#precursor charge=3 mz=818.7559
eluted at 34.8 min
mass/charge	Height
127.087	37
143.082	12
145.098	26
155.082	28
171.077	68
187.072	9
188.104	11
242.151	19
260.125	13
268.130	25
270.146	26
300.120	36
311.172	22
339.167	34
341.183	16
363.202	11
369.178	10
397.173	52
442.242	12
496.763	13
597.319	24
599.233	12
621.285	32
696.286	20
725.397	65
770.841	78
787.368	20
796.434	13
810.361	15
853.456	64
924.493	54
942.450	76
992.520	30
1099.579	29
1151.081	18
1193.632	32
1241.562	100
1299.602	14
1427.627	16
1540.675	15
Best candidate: unknown
Measured neutral mass: 2453.246 Da

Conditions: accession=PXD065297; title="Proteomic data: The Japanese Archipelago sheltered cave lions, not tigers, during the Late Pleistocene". The sample: organism: Panthera leo; material: bone; setting: modern museum specimen; extract: ammonium bicarbonate extraction, trypsin digestion. Cleaved with trypsin. MS instrument: Orbitrap Exploris 480 | fragmentation: HCD.